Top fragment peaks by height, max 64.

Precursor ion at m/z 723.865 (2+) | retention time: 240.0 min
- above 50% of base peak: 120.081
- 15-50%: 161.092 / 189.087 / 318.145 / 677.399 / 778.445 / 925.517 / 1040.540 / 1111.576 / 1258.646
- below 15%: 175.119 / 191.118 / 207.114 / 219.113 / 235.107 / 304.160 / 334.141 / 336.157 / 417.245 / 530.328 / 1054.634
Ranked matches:
- TSFADFTFLLER [0.99]
Theoretical neutral mass: 1445.7191 Da
Explained intensity: 100%
Bond coverage: 10 of 11
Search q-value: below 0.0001
From protein: Cytochrome C (PP_1659, Q88MB5)
Protein positions: 427-438
Species: Pseudomonas putida
Observed mass: 1445.715 Da
Order not fixed by the main ion series: T1-S2
Peak identities:
120.081  imm F
161.092  a2+
175.119  y1+
189.087  b2+
191.118  FA-CO internal
207.114  SF-CO internal
219.113  FA internal
235.107  SF internal
304.160  y2+
318.145  b3-H2O+
334.141  FAD internal
336.157  b3+
417.245  y3+
530.328  y4+
677.399  y5+
778.445  y6+
925.517  y7+
1040.540  y8+
1111.576  y9+
1258.646  y10+

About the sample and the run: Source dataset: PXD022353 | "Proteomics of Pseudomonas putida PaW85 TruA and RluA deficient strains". Sample organism: Pseudomonas putida KT2440. Recorded for this sample: strain: PaW85 (KT2440 isogenic); material: whole cells; genotype: rluA deletion; medium: M9 glucose + casamino acids; time: mid-log phase. Cleavage enzyme: trypsin. The peptides were measured on LTQ Orbitrap XL.